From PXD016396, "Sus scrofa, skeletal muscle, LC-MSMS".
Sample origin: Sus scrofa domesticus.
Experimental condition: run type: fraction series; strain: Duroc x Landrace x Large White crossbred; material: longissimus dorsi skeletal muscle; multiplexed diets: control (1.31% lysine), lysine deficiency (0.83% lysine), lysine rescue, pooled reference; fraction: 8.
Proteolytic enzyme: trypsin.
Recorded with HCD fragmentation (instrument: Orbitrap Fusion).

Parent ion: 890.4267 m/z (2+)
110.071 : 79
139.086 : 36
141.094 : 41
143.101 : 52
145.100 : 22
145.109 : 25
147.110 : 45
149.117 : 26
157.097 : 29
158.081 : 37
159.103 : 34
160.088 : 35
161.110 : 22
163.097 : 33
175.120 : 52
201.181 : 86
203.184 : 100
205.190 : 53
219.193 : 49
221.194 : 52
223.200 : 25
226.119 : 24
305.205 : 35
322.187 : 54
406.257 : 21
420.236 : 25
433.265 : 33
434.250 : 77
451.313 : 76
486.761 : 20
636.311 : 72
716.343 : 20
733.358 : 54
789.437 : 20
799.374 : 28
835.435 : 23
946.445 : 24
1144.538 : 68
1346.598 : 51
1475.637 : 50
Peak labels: 175.120 (y1+) | 322.187 (y2+) | 733.358 (y6+) | 1346.598 (y11+) | 434.250 (b1+) | 636.311 (b3+) | 799.374 (b4+) | 946.445 (b5+) | 1144.538 (b7+) | 716.343 (y6-NH3+) | 406.257 (a1+)
Likeliest peptide: [+304.2054]-ESDYFTPQGEFR
How sure: almost certain
Modifications: an iTRAQ 8-plex tag on the N-terminus; Bond coverage: 8 of 11; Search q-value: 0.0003; Order not fixed by the main ion series: S2-D3, Q8-E10